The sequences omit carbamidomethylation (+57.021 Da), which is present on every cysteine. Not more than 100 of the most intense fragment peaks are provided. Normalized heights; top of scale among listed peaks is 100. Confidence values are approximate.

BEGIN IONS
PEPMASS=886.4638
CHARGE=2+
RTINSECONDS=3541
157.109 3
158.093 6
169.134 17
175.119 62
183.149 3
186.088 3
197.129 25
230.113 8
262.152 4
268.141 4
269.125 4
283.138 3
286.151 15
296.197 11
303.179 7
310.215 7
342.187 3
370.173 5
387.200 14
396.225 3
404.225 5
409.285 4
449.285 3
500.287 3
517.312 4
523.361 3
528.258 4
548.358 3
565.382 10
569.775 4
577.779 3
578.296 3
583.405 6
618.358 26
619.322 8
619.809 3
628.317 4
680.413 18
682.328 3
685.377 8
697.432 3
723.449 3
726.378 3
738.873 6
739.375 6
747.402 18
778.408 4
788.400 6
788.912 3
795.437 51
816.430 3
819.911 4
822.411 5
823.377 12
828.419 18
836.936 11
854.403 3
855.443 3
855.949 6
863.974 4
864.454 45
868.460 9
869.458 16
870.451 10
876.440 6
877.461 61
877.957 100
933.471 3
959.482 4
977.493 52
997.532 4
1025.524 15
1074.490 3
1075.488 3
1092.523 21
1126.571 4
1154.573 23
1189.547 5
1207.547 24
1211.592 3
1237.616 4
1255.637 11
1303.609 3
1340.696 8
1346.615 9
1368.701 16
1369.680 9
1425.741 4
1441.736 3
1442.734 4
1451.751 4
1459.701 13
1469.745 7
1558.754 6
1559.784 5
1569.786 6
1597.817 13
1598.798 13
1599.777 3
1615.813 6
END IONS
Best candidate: VPVLRDDTEETLTQR
Match probability: 99%
Other possibilities: n/a
Modifications: none | Formula: C74H126N22O28 | Calculated monoisotopic mass: 1770.9112 Da | Matched intensity: 75% | Cleavages seen: 14 of 14 | Protein's organism: Bombyx mori | Measured neutral mass: 1770.913 Da
Labelled peaks:
mz,ion
157.109,y1-H2O+
158.093,y1-NH3+
169.134,a2+
175.119,y1+
197.129,b2+
230.113,int TQ
286.151,y2-NH3+
296.197,b3+
303.179,y2+
310.215,int PVL
387.200,y3-NH3+
404.225,y3+
409.285,b4+
500.287,y4-NH3+
517.312,y4+
548.358,b5-NH3+
565.382,b5+
577.779,b10++
618.358,y5+
619.809,b11-NH3++
628.317,b11++
680.413,b6+
682.328,y11++
726.378,b13-H2O++
738.873,y12++
739.375,y12++ M+1
747.402,y6+
778.408,b7-NH3+
788.400,y13++
795.437,b7+
828.419,y14-NH3++
836.936,y14++
876.440,y7+
877.461,precursor-H2O++
877.957,precursor-NH3++
959.482,y8-H2O+
977.493,y8+
997.532,a9+
1025.524,b9+
1074.490,y9-H2O+
1075.488,y9-NH3+
1092.523,y9+
1126.571,a10+
1154.573,b10+
1189.547,y10-H2O+
1207.547,y10+
1237.616,b11-H2O+
1255.637,b11+
1346.615,y11-NH3+
1368.701,b12+
1451.751,b13-H2O+
1459.701,y12-NH3+
1469.745,b13+
1558.754,y13-NH3+
1597.817,b14+

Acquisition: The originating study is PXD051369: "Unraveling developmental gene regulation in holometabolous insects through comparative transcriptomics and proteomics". Material from Bombyx mori was analysed. Experimental condition: material: whole animal; time: pupa, day 3 post-pupation; stage: pupa. Peptides were produced with trypsin as the protease. Note that the data were acquired on Orbitrap Exploris 480 with HCD fragmentation.